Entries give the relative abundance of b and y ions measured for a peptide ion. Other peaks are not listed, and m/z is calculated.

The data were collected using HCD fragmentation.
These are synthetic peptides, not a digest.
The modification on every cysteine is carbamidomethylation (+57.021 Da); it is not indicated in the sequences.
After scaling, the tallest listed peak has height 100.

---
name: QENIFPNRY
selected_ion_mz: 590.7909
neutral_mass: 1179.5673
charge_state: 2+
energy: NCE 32
peakList:
  182.0812: 2  # y1
  258.1085: 12  # b2
  275.1426: 3  # y4(2+)
  338.1823: 3  # y2
  372.1514: 11  # b3
  452.2252: 5  # y3
  485.2354: 3  # b4
  500.2540: 8  # b8(2+)
  549.2780: 100  # y4
  632.3038: 1  # b5
  696.3464: 84  # y5
  809.4304: 19  # y6
  923.4734: 43  # y7
  1052.5160: 8  # y8

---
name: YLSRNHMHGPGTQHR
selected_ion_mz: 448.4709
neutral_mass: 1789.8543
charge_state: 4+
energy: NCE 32
peakList:
  156.5926: 11  # y2(2+)
  175.1190: 84  # y1
  271.1457: 7  # y4(2+)
  297.1511: 10  # y8(3+)
  312.1779: 76  # y2
  348.1828: 38  # y6(2+)
  376.6935: 41  # y7(2+)
  440.2365: 44  # y3
  445.2230: 79  # y8(2+)
  451.2157: 8  # b12(3+)
  493.9019: 8  # b13(3+)
  505.5762: 92  # y13(3+)
  520.2482: 30  # b8(2+)
  541.2841: 22  # y4
  543.2709: 100  # y14(3+)
  548.7589: 58  # b9(2+)
  598.3056: 55  # y5
  625.7960: 20  # b11(2+)
  634.3307: 11  # b5
  695.3583: 66  # y6
  752.3798: 100  # y7
  771.3896: 41  # b6
  902.4301: 33  # b7

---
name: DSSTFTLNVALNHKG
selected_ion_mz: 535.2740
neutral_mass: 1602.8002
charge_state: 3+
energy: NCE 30
peakList:
  203.0663: 46  # b2
  204.1343: 16  # y2
  284.6637: 6  # y5(2+)
  341.1932: 20  # y3
  455.2361: 26  # y4
  483.2800: 28  # y9(2+)
  533.8038: 49  # y10(2+)
  568.3202: 39  # y5
  607.3380: 58  # y11(2+)
  639.3573: 100  # y6
  657.8619: 28  # y12(2+)
  701.3779: 36  # y13(2+)
  738.4257: 38  # y7
  852.4686: 51  # y8
  965.5527: 21  # y9
  1066.6003: 17  # y10